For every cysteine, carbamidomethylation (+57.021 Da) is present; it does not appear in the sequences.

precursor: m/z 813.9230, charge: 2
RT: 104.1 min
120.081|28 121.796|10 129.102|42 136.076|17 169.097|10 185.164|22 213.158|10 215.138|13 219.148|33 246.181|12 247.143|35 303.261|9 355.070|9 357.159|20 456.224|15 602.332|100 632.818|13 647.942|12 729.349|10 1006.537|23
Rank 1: VFVQM[+15.9949]FSGIPMQVK (prob. 0.90)
Mods: oxidation on M5 | Formula: C75H119N17O19S2 | Monoisotopic mass: 1625.8310 Da | Mass error: +0.3 ppm | Explained intensity: 72% | Cleavages seen: 4 of 13 | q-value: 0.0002 | Precursor neutral mass: 1625.831 Da
Fragment matches:
120.081  Imm-F
129.102  y1-H2O
219.148  a2
246.181  y2
247.143  b2
357.159  int(PMQ)
456.224  int(PMQV)
602.332  y5
632.818  y11-NH3^2
1006.537  y9

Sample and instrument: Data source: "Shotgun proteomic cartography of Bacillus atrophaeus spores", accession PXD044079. Sample species: Bacillus atrophaeus ATCC 9372. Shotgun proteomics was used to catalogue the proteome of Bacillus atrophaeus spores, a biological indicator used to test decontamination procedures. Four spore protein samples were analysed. Sample conditions: strain: ATCC 9372; material: spores; extract: SDS-PAGE single band, trypsin digest. Proteolytic enzyme: trypsin. Analysis was carried out on Q Exactive HF.